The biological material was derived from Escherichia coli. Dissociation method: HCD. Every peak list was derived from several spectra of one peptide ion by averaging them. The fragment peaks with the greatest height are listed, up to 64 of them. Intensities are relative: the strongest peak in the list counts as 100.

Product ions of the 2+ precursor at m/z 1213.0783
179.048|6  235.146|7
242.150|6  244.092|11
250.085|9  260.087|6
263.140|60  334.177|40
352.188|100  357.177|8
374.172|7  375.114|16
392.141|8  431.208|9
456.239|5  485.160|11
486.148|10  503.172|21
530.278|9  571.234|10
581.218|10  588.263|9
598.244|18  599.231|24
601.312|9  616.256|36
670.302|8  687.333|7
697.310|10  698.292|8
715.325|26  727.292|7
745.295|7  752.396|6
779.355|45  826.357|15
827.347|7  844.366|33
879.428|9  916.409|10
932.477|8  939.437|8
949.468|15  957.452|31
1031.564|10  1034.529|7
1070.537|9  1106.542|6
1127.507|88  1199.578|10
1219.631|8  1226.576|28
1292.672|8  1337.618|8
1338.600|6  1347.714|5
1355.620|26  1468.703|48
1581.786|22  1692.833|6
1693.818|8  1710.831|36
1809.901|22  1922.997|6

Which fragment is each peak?
179.048 = y1 | 250.085 = y2 | 779.355 = y6 | 916.409 = y7 | 1127.507 = y9 | 1226.576 = y10 | 1355.620 = y11 | 1468.703 = y12 | 1581.786 = y13 | 1710.831 = y14 | 1809.901 = y15 | 1922.997 = y16 | 260.087 = b3 | 375.114 = b4 | 503.172 = b5 | 616.256 = b6 | 715.325 = b7 | 844.366 = b8 | 957.452 = b9 | 1070.537 = b10 | 1199.578 = b11 | 1337.618 = y11-H2O | 1338.600 = y11-NH3 | 1692.833 = y14-H2O | 485.160 = b5-H2O | 486.148 = b5-NH3 | 598.244 = b6-H2O | 599.231 = b6-NH3 | 697.310 = b7-H2O | 698.292 = b7-NH3 | 826.357 = b8-H2O | 827.347 = b8-NH3 | 939.437 = b9-H2O | 588.263 = a6 | 687.333 = a7 | 242.150 = internal-QL | 244.092 = internal-DQ | 357.177 = internal-DQL | 431.208 = internal-PWF | 456.239 = internal-DQLV | 530.278 = internal-PWFV | 601.312 = internal-PWFVA | 1693.818 = y14-H2O M+1

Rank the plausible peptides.
SGDDQLVEIIEVPNHPWFVAC[+57.0215] [near certain, 99%]

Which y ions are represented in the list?
y1, y2, y6, y7, y9, y10, y11, y12, y13, y14, y15 and y16.

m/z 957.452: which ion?
m/z 957.452 corresponds to b9, i.e. the first 9 residues (SGDDQLVEI), charge 1+.

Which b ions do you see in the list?
b3, b4, b5, b6, b7, b8, b9, b10 and b11.

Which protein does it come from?
CTP synthase (pyrG, P0A7E5), residues 492 to 512.